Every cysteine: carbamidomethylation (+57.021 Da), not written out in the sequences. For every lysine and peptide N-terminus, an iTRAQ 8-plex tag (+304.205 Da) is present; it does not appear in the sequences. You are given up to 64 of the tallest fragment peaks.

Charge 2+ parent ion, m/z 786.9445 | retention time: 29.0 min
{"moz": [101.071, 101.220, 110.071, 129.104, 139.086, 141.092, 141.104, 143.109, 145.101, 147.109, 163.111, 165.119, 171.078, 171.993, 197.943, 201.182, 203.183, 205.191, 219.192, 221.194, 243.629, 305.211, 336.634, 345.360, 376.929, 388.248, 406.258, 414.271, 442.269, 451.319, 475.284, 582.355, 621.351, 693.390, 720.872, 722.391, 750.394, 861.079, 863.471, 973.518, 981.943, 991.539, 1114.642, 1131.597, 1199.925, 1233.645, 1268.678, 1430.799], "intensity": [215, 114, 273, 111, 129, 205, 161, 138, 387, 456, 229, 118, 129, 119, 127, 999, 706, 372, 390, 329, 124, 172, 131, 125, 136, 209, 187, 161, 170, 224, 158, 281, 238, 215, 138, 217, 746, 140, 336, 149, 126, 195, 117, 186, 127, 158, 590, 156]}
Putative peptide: TSQEIQMK
ID confidence: strong, 95%
Modified residues: only the fixed ones; Formula: C53[13C]14H117N17[15N]2O21S; Monoisotopic mass: 1571.8803 Da; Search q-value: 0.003
Matched peaks:
y1	451.32
y2	582.36
b1	406.26
b3	621.35
b4	750.39
b5	863.47
b6	991.54
y3-NH3	693.39
b2-H2O	475.28
b6-H2O	973.52
Imm-Q	101.07
cleaved tag	305.21

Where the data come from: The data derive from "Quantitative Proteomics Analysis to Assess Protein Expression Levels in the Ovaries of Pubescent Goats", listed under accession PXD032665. Sampled organism(s): Capra hircus. Sample conditions: strain: Anhui white goat; material: ovary; itraq mix: prepubertal and pubertal ovaries. Digested with trypsin. Instrument: Q Exactive HF.